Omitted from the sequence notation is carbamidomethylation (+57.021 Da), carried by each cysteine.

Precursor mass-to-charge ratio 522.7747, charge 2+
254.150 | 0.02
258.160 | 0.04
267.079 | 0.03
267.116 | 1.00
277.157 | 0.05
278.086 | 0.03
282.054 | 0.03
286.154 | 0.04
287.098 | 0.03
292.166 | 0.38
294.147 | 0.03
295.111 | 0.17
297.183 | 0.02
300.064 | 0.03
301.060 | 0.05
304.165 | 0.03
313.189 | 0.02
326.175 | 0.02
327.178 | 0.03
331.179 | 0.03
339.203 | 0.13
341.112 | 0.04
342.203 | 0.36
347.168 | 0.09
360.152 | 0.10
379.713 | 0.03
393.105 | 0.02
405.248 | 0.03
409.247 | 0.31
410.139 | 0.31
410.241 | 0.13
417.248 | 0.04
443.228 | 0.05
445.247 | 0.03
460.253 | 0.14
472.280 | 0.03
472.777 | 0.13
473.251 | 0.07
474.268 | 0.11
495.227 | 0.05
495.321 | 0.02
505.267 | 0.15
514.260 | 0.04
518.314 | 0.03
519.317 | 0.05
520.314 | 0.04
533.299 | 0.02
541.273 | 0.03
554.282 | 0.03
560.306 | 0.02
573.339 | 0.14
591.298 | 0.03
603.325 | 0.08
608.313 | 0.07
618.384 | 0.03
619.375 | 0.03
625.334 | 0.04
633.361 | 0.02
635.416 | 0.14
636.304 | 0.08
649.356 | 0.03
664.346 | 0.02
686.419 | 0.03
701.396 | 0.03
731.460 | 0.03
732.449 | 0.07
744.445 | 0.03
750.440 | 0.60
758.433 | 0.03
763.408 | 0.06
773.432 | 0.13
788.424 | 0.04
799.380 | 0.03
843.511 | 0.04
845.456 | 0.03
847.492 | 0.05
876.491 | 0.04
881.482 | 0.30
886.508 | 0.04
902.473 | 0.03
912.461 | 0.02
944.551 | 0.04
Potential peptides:
1. YMDLLYKV - firm
Mods: none; Formula: C50H77N9O13S; Calculated monoisotopic mass: 1043.5362 Da; Error: -1.3 ppm; Protein: Sphingosine-1-phosphate lyase (MXAN_2880, Q1D8D2); Order taken from the database: K7-V8
Ion assignments: a2 = 267.116, y6 = 750.440, internal-YK = 292.166, internal-DLL = 342.203, b3 = 410.139, y3 = 409.247, y7 = 881.482, b2 = 295.111, internal-DLLY = 505.267, y5 = 635.416, b5 = 636.304, a5 = 608.313, internal-LY = 277.157, parent-NH3^2 = 514.260, y5-NH3 = 618.384, b6 = 799.380, internal-LYK = 405.248
Probable co-eluting peptide: M(+15.99)LVSTVMSNIGLER, 3+, precursor 522.61. Ions: y3 = 417.248, y4 = 474.268, y6 = 701.396, y7 = 788.424

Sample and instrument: Organism: Myxococcus xanthus DK 1622. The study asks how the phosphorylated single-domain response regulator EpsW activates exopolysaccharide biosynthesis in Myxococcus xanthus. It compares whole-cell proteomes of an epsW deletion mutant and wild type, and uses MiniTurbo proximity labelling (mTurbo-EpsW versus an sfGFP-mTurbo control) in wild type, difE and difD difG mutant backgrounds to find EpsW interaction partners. Experimental condition: strain: DK1622 background; material: cells. Proteins were proteolysed with trypsin. Spectra were acquired by HCD fragmentation; the instrument was Orbitrap Exploris 480.